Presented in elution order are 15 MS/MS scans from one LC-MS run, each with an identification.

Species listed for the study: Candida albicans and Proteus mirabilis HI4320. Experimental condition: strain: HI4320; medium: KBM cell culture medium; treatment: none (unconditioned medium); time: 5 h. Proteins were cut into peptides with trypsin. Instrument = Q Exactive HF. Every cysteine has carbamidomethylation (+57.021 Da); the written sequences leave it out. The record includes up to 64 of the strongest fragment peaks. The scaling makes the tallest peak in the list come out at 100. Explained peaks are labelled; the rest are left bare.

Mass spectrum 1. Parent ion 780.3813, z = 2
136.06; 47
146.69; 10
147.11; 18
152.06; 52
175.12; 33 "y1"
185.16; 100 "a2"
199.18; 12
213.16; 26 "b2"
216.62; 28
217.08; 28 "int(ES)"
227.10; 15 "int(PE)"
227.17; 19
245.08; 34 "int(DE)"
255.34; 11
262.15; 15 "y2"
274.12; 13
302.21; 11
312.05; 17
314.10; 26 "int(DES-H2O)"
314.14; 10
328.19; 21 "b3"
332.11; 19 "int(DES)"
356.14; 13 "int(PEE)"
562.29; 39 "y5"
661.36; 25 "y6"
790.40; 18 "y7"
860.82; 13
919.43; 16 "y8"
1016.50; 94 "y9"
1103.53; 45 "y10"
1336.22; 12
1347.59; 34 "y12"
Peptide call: LVDESPEEVSNVSR 99%
Elemental formula: C64H106N18O27; Calculated monoisotopic mass: 1558.7475 Da; From protein: Glutathione-regulated potassium-efflux system protein KefB (kefB, B4EYW9); Position in protein: 553-566

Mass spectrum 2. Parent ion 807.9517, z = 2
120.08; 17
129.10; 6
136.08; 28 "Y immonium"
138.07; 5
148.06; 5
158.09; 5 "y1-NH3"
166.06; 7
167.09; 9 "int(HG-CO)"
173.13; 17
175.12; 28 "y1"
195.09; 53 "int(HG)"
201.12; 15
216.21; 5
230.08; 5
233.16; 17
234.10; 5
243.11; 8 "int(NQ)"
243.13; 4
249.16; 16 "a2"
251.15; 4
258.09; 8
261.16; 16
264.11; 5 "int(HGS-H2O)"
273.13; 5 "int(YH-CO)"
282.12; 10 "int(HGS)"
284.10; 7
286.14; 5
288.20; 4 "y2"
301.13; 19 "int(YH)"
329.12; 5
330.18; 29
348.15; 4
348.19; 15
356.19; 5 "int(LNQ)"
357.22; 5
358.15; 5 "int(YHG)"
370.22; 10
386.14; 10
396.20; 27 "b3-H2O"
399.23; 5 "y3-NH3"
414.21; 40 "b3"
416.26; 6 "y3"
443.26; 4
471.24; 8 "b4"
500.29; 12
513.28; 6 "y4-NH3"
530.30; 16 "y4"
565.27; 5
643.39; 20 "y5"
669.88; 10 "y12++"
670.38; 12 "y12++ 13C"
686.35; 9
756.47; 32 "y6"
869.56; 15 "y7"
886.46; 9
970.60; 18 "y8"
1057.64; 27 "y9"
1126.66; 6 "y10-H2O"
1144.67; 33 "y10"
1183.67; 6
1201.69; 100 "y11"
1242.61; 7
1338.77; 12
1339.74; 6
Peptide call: LYHGSSTILLNQLR 99%
Elemental formula: C72H119N21O21; Calculated monoisotopic mass: 1613.8889 Da; From protein: Uncharacterized protein (PMI0756, B4EVA9); Position in protein: 238-251

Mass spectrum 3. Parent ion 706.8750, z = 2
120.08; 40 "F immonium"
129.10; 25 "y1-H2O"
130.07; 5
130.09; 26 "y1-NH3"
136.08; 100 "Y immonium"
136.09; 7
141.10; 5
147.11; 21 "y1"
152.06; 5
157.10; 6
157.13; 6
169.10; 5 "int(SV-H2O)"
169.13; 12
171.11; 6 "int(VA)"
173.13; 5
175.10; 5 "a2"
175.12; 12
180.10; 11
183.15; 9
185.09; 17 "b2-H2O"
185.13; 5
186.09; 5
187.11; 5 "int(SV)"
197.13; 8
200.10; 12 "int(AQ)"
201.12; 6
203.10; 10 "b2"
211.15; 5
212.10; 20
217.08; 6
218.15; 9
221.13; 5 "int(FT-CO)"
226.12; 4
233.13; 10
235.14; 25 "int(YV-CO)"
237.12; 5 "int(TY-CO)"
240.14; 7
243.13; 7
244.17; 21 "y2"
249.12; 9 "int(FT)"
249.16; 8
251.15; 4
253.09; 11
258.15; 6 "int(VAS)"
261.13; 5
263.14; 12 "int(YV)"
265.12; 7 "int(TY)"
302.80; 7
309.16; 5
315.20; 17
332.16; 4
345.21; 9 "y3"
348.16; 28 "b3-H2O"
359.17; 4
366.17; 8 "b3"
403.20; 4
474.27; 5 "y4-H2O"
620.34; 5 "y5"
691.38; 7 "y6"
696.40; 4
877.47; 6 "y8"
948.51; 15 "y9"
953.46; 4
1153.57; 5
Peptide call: TTYVASVAQFTPK 99%
Elemental formula: C65H101N15O20; Calculated monoisotopic mass: 1411.7347 Da; From protein: HlyD-family secretion protein (PMI1223, B4ETV3); Position in protein: 286-298

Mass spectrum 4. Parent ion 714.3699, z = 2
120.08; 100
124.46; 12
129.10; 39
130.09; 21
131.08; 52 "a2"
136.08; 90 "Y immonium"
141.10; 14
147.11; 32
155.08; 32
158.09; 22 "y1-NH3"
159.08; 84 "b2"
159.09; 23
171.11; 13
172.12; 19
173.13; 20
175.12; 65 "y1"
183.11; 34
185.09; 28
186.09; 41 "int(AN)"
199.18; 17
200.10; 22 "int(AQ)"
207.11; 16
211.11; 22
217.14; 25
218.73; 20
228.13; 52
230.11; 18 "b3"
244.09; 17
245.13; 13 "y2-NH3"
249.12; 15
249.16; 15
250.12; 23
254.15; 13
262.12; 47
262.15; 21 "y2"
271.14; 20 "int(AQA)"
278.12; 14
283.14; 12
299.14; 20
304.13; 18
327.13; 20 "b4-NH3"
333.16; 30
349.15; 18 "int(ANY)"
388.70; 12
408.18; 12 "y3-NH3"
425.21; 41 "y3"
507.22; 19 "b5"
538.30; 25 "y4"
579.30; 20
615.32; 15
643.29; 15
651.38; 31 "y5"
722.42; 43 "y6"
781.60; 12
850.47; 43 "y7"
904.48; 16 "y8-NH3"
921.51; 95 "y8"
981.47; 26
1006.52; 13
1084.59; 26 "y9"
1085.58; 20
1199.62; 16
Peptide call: SAANYAQALLYSR 99%
Elemental formula: C63H98N18O20; Calculated monoisotopic mass: 1426.7205 Da; From protein: Beta-barrel assembly-enhancing protease (bepA, B4EY82); Position in protein: 313-325

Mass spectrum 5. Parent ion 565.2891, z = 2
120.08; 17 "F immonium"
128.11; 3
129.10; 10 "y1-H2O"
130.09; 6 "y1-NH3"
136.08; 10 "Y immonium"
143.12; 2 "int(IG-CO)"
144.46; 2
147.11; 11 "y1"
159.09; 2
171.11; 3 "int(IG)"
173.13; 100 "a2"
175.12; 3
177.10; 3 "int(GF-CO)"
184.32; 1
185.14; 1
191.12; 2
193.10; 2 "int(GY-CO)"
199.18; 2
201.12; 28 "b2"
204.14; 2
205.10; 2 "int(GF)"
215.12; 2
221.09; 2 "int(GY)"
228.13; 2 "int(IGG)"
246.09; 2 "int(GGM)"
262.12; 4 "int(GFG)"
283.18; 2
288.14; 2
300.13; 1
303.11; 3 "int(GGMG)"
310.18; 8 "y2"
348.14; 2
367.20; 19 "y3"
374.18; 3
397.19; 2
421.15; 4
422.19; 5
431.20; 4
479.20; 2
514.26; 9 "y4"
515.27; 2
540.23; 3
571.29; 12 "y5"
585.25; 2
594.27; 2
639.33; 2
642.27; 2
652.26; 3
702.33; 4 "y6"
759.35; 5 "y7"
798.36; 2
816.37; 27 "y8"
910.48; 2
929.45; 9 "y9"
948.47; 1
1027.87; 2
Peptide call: SLIGGMGFGYK 99%
Elemental formula: C52H80N12O14S; Calculated monoisotopic mass: 1128.5638 Da; From protein: Aldehyde ferredoxin oxidoreductase (PMI0069, B4EU06); Position in protein: 29-39

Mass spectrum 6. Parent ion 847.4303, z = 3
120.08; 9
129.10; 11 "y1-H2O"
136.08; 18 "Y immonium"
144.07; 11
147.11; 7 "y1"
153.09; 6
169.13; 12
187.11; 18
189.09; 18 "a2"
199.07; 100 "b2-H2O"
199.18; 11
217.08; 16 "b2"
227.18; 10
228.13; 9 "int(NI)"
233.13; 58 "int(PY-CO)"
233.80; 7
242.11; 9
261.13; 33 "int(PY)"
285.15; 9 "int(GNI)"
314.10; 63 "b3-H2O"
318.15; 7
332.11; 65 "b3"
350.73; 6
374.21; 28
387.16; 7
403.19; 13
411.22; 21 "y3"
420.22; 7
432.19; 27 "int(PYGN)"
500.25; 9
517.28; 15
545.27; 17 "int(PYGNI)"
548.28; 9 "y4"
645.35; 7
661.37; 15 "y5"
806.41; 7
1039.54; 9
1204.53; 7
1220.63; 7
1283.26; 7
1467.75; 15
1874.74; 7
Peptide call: DTDVPYGNIVALNEHAAVLHYTK 90%
Elemental formula: C114H174N30O36; Calculated monoisotopic mass: 2539.2707 Da; From protein: Xaa-Pro dipeptidase (pepQ, B4EWE3); Position in protein: 210-232

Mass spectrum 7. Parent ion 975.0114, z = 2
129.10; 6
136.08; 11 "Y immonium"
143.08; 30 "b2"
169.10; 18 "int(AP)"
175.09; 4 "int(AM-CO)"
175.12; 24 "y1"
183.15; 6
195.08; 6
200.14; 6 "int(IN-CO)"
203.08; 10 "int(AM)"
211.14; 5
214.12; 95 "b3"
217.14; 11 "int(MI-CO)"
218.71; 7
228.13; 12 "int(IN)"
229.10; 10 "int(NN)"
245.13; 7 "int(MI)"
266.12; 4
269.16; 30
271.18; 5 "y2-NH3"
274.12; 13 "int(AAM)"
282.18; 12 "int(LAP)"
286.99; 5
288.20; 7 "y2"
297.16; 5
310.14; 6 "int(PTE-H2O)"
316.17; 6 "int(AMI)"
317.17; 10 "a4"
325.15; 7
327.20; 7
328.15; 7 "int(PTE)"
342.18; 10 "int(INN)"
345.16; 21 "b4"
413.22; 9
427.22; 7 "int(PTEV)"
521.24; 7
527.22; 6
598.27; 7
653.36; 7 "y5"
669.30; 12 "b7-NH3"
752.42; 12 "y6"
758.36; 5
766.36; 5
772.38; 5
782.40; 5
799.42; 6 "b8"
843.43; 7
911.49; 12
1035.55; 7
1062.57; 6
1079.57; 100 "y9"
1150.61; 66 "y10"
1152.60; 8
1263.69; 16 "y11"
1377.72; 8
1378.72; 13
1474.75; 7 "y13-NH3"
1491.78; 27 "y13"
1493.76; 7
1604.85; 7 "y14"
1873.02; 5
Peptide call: AAAMINNLAPTEVYTTLR 99%
Elemental formula: C85H141N23O27S; Calculated monoisotopic mass: 1948.0088 Da; From protein: peptidoglycan lytic exotransglycosylase (mltC, B4EUQ6); Position in protein: 316-333

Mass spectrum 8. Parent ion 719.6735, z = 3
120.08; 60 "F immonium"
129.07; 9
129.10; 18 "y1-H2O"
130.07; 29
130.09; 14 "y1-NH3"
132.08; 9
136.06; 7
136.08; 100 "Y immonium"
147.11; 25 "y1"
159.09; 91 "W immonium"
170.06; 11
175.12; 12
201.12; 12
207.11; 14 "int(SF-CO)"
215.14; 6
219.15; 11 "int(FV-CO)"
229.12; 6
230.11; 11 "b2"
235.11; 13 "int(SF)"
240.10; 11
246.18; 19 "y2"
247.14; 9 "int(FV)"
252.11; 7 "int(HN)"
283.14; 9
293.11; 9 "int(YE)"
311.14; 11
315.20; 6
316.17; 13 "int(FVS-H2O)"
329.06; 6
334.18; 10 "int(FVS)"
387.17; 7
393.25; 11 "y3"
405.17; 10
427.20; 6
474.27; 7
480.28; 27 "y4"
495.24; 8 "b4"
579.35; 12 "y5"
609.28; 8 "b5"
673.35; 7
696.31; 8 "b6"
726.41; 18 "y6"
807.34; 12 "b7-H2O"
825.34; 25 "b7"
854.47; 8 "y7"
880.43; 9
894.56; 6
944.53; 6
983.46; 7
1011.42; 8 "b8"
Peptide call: TQQHNSEWYEQFVSFVK 99%
Elemental formula: C99H137N25O30; Calculated monoisotopic mass: 2155.9963 Da; From protein: DNA-binding transcriptional activator DecR (PMI0123, B4EU61); Position in protein: 72-88

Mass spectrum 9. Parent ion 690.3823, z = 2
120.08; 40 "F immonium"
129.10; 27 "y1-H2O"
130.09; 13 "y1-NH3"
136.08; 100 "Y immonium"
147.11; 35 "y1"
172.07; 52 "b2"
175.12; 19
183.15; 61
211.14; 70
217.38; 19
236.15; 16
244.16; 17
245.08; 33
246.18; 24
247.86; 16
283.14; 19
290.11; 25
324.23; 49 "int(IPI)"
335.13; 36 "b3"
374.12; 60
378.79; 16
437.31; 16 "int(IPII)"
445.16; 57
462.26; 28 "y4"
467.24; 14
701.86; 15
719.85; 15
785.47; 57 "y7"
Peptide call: GNYFIPIIIDSK 90%
Elemental formula: C66H102N14O18; Calculated monoisotopic mass: 1378.7497 Da; From protein: Uncharacterized protein (PMI1917, B4F075); Position in protein: 157-168

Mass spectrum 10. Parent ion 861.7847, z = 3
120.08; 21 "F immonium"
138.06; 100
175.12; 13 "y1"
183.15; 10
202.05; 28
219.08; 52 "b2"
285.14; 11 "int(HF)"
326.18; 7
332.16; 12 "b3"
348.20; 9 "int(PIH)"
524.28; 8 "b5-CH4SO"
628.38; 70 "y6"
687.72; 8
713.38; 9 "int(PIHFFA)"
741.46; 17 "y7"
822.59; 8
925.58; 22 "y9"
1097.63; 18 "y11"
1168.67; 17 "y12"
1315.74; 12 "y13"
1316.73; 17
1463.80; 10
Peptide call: AM[Oxidation]IQQDAPIHFFAGDALLPTIAAR 90%
Elemental formula: C117H183N31O33S; Calculated monoisotopic mass: 2582.3315 Da; From protein: LacI-family transcriptional regulator (PMI2934, B4EZN6); Position in protein: 173-196

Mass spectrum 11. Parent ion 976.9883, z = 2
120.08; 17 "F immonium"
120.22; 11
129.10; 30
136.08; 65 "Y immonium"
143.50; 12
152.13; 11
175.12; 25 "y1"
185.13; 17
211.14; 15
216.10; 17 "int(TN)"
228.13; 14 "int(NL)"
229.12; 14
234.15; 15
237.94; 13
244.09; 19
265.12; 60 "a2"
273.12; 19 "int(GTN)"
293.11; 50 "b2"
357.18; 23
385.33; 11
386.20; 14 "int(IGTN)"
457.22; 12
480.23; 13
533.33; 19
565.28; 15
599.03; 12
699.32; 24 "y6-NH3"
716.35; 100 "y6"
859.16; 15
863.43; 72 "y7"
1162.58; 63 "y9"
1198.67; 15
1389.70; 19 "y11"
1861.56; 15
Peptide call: YEIGTNLWIFPQGMQR 90%
Elemental formula: C90H133N23O24S; Calculated monoisotopic mass: 1951.9615 Da; From protein: Exported carbon-nitrogen hydrolase (PMI2118, B4F1C8); Position in protein: 51-66

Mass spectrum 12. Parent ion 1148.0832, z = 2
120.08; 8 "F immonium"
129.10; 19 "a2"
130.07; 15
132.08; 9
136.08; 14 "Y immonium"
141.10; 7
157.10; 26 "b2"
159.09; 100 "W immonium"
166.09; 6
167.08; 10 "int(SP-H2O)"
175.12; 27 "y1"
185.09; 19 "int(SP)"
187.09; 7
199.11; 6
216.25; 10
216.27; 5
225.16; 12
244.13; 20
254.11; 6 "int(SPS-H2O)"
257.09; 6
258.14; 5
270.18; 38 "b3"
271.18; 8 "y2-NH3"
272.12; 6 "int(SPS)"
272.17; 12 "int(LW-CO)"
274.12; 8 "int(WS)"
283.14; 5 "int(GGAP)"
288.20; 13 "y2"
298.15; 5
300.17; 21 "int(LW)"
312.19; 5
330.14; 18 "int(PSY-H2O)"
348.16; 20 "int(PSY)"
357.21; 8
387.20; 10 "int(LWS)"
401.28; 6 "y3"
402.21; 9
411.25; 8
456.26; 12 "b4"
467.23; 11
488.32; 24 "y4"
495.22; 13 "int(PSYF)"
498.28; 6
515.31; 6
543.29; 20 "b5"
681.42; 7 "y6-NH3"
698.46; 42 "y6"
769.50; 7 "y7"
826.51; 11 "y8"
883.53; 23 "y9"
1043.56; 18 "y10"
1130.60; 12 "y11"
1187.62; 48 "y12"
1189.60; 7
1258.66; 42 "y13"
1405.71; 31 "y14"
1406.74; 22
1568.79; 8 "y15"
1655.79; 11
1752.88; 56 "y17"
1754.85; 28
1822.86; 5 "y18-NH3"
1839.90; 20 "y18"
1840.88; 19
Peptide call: GVLWSPSYFAGSCGGAPISIIR 99%
Elemental formula: C105H159N27O29S; Calculated monoisotopic mass: 2294.1518 Da

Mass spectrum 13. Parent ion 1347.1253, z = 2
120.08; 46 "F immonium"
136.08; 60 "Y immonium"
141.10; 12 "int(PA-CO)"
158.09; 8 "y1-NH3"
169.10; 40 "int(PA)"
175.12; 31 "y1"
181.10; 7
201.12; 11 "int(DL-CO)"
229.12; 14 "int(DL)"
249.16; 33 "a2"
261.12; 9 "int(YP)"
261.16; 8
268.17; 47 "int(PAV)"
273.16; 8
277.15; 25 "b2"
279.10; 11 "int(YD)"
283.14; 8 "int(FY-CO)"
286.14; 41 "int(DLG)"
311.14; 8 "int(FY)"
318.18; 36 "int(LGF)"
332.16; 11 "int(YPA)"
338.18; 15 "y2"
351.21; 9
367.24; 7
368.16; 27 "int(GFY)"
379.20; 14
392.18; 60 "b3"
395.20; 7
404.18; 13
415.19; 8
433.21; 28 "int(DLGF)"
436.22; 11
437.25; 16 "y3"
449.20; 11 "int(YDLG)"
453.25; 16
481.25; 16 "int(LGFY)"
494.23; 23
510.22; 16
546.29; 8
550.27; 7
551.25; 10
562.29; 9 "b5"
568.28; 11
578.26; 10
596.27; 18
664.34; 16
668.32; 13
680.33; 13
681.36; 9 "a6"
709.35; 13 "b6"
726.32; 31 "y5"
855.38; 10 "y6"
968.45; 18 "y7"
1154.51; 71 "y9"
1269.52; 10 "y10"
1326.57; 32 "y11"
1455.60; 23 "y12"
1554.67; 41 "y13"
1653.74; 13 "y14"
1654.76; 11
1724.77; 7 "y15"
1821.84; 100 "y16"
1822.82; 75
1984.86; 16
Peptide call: LYDLGFYPAVVEGDGEIECEVYR 99%
Elemental formula: C122H177N27O40S; Calculated monoisotopic mass: 2692.2367 Da; From protein: Gamma-glutamylcyclotransferase family protein YtfP (PMI3392, B4F293); Position in protein: 35-57

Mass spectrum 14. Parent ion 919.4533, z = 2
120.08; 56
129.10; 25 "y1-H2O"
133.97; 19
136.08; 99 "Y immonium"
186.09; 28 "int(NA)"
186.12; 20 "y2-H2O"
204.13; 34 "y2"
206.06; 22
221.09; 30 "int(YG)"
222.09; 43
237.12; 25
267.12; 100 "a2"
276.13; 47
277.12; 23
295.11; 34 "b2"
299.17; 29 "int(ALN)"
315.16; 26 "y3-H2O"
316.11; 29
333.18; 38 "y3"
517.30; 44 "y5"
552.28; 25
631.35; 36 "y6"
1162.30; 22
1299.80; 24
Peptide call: MYGEETLQAALNAIEGK 90%
Elemental formula: C79H128N20O28S; Calculated monoisotopic mass: 1836.8928 Da; From protein: YcaO domain-containing protein (PMI0707, B4EVA0); Position in protein: 531-547

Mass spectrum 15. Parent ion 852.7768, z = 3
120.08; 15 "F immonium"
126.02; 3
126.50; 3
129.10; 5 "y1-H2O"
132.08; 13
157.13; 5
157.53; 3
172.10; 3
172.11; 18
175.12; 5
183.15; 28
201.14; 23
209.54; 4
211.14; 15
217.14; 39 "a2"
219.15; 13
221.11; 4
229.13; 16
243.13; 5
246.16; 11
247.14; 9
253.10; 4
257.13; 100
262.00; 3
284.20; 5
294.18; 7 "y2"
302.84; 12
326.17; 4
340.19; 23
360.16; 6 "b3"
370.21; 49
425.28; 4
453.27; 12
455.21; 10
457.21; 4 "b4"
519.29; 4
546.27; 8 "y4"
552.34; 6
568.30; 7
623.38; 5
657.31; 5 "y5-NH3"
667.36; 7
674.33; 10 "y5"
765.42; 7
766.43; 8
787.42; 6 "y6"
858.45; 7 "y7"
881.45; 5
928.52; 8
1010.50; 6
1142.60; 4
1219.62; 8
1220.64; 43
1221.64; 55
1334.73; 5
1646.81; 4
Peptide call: MLDPLELVALAEQQFAIQHDFK 90%
Elemental formula: C117H182N28O34S; Calculated monoisotopic mass: 2555.3094 Da; From protein: Coenzyme A biosynthesis bifunctional protein CoaBC (coaBC, B4F0W7); Position in protein: 167-188